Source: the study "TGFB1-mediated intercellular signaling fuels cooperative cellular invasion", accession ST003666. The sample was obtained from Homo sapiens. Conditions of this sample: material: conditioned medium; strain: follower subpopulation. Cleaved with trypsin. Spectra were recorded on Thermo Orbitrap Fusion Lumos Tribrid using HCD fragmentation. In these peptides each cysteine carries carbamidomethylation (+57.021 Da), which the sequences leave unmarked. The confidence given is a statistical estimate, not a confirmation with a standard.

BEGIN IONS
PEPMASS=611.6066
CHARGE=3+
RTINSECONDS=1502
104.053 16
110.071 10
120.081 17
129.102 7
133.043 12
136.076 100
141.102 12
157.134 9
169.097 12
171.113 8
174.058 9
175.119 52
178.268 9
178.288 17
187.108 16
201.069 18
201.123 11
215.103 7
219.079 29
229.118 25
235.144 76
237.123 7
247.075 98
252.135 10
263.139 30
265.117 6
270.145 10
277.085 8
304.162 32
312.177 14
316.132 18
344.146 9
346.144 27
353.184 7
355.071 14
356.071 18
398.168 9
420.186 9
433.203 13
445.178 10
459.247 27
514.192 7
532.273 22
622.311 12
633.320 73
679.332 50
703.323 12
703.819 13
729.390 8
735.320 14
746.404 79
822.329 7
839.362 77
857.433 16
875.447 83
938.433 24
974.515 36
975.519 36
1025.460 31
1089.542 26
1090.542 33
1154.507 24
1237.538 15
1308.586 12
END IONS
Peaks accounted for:
175.12 → y1 +R
312.18 → y2 +H
459.25 → y3 +F
622.31 → y4 +Y
679.33 → y5 +G
839.36 → y6 +C
420.19 → y6^2
938.43 → y7 +V
1025.46 → y8 +S
735.32 → y12^2
263.14 → b2 +VY
532.27 → b5 +TPA
822.33 → y6-17
1237.54 → y10-64
1308.59 → y11-64
703.32 → y12-64^2
235.14 → a2
252.14 → internal TPA-18
270.15 → internal TPA
316.13 → internal PAM[Oxidation]
445.18 → internal PAM[Oxidation]E
104.05 → imm(M)
110.07 → imm(H)
120.08 → imm(F)
133.04 → imm(C(cam))
136.08 → imm(Y)
703.82 → y12-64^2 iso1
Matches:
1) VYTPAM[Oxidation]ESVCGYFHR | 95%
Modified residues: oxidation on M6; Intensity explained: 45%; Species: Homo sapiens; Neutral mass: 1831.798 Da